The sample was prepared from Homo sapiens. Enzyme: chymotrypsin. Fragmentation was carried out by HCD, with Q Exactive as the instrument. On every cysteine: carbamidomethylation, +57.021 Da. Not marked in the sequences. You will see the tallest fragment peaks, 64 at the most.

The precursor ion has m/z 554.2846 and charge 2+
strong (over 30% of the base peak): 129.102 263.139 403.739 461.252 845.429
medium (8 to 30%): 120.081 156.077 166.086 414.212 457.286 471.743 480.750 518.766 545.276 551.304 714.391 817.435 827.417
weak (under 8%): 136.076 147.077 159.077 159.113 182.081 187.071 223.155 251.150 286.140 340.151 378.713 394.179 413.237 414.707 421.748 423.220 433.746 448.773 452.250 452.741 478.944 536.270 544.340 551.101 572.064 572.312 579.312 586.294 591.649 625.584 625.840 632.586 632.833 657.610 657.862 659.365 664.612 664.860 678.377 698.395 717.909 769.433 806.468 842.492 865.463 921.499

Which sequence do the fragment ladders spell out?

A precursor at m/z 554.2846 with charge 2+ means a neutral mass of 1106.555 Da.

Stepping through the y ions from the C-terminus, beginning from water plus a proton (19.018):
y1 166.086: +147.068 = F
y2 263.139: +97.053 = P
y3 394.179: +131.040 = M
y5 678.377: +284.198 = tentatively K + R, order unknown
y6 806.468: +128.091 = K
y7 921.499: +115.031 = D
Intact peptide (MH+) less the final y ion: 186.06 = tentatively W, or A + D, or E + G, order unknown

b series, N-terminal end first, starting from the mass of a proton (1.007):
b ion 187.071: +186.064 = tentatively W, or A + D, or E + G, order unknown
b ion 586.294: +399.223 = an open gap
b ion 714.391: +128.097 = K
b ion 845.429: +131.038 = M
The gap from the last b ion to the whole peptide (MH+, less water) is 244.12, which corresponds to tentatively F + P, or L/I + M, order unknown

Across the two ladders, b 586.294 to the complement of y 678.377: 156.10 = R

Partial sequence: <gap 186.064>DKRKMPF.

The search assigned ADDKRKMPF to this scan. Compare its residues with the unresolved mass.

186.064: AD, 186.064 by calculation
The whole peptide comes to 1106.554 Da, against 1106.555 measured.

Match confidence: firm
Assignments: y1 (166.086), y2 (263.139), y3 (394.179), y5 (678.377), y6 (806.468), y6++ (403.739), y7 (921.499), y7++ (461.252), y8++ (518.766), b2 (187.071), b5 (586.294), b6 (714.391), b7 (845.429), b7++ (423.220), b8++ (471.743), y7-H2O++ (452.250), y7-NH3++ (452.741), b7-H2O (827.417), b7-H2O++ (414.212), b7-NH3++ (414.707), a2 (159.077), a7 (817.435), precursor-H2O++ (545.276), int(KRKM) (544.340), immonium F (120.081)